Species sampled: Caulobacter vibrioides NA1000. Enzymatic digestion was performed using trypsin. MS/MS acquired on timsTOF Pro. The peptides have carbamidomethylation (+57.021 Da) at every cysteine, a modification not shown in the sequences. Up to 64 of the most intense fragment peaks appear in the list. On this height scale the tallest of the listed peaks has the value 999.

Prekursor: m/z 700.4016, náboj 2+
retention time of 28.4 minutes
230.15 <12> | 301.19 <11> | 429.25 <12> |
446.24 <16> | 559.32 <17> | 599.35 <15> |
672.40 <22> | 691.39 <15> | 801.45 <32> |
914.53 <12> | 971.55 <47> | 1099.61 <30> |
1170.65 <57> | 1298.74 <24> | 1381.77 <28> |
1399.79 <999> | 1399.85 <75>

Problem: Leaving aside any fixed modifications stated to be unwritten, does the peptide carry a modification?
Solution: Nope.

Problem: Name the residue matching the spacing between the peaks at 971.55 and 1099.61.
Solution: Spacing 128.06 -> glutamine (Q), residue mass 128.06.

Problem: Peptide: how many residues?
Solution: 13 residues long.

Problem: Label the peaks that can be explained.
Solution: 446.24 -> y4+, 559.32 -> y5+, 672.40 -> y6+, 801.45 -> y7+, 914.53 -> y8+, 971.55 -> y9+, 1099.61 -> y10+, 1170.65 -> y11+, 1298.74 -> y12+, 230.15 -> b2+, 301.19 -> b3+, 429.25 -> b4+, 599.35 -> b6+, 691.39 -> precursor-H2O++, 1399.79 -> precursor+

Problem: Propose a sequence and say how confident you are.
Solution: TKAQGLELIAEAR
Match probability: 99%

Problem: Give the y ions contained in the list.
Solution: y4, y5, y6, y7, y8, y9, y10, y11 and y12.

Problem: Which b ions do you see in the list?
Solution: b2, b3, b4 and b6.